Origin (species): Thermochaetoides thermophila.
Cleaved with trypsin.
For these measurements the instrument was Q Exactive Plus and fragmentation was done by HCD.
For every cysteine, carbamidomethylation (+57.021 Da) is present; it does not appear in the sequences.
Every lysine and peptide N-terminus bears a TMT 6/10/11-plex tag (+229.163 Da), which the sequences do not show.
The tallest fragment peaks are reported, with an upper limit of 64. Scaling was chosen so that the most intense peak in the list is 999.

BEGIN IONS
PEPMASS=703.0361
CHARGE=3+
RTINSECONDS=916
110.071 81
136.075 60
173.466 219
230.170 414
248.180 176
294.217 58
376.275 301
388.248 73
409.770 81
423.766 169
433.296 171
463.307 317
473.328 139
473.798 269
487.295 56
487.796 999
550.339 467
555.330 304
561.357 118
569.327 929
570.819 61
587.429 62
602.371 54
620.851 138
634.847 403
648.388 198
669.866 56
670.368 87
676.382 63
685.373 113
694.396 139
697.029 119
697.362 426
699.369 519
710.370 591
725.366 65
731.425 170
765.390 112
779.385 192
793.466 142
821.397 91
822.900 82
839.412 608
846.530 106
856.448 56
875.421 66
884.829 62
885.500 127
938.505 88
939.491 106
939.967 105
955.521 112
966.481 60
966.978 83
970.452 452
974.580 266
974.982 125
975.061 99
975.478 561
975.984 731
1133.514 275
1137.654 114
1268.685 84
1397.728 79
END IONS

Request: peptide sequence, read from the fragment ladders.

For the precursor at m/z 703.0361 in charge state 3+, the neutral mass is 2106.086 Da.

y ladder, starting at 19.018 for water plus a proton, read from the C-terminus:
y1 376.275: +357.257 = K(+229.16)
y2 463.307: +87.032 = S
y3 550.339: +87.032 = S
y4 710.370: +160.031 = C(+57.02)
y5 839.412: +129.042 = E
y6 970.452: +131.040 = M
y7 1133.514: +163.062 = Y
Difference between MH+ and the last y ion: 973.58 = residues left unassigned

We read the b series from the N-terminus, starting from a proton (1.007):
b1 587.429: +586.422 = K(+229.16) with the terminal +229.16
b? 846.530: +259.101 = a mass that would fit C(+57.02) + V, or M + Q
b? 974.580: +128.050 = Q
b? 1137.654: +163.074 = Y
b? 1268.685: +131.031 = M
b? 1397.728: +129.043 = E

These singly charged ions give only part of the sequence: K<259.101>QYMECSSK.

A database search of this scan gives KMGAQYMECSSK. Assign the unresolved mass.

259.101 = MGA (calculated 259.099)
Its calculated mass is 2106.088 Da, and the precursor gives 2106.086.

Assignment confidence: 99%
Identified fragments:
mz,ion
376.275,y1
463.307,y2
550.339,y3
710.370,y4
839.412,y5
970.452,y6
1133.514,y7
587.429,b1
294.217,b1^2
388.248,b3^2
846.530,b4
423.766,b4^2
974.580,b5
487.796,b5^2
1137.654,b6
569.327,b6^2
1268.685,b7
634.847,b7^2
1397.728,b8
699.369,b8^2
779.385,b9^2
822.900,b10^2
821.397,y5-H2O
697.029,precursor-H2O^3
697.362,precursor-NH3^3
136.075,imm(Y)
230.170,cleaved tag